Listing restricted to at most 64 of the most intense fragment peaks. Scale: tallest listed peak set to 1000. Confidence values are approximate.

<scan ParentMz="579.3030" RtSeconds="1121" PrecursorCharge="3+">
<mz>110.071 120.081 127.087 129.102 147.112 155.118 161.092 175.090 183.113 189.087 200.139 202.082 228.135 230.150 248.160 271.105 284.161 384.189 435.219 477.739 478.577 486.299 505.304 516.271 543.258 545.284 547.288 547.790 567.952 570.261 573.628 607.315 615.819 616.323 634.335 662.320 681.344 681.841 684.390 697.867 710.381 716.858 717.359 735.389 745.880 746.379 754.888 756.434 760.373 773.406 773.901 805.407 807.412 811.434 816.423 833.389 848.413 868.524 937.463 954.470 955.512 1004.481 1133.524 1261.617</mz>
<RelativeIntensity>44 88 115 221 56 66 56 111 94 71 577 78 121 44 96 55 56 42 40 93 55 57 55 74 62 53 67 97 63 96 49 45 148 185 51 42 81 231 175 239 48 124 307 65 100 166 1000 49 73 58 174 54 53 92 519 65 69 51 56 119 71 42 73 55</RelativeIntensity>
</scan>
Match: NLNGLRGEFTEEKTK
Match probability: 0.99
Not ruled out: -
Mods: none; Chemical formula: C74H122N22O26; Error: -1.7 ppm; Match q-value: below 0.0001; Protein's organism: Akkermansia muciniphila
Peak labels: imm(F) at 120.081, y1-H2O at 129.102, y1 at 147.112, a2 at 200.139, b2 at 228.135, y2-H2O at 230.150, y2 at 248.160, y4 at 505.304, precursor-NH3^3+ at 573.628, y5-H2O at 616.323, y5 at 634.335, y12^2+ at 697.867, y6 at 735.389, y13-H2O^2+ at 745.880, y13-NH3^2+ at 746.379, y13^2+ at 754.888, y14^2+ at 811.434

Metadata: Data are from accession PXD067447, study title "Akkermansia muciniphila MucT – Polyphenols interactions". In terms of species, the sample is from Akkermansia muciniphila ATCC BAA-835. Sample details: strain: MucT (ATCC BAA-835); material: cells; medium: basal medium; treatment: vehicle control; time: 21 h. For digestion, trypsin was used. Fragmentation was carried out by HCD, with Orbitrap Exploris 480 as the instrument.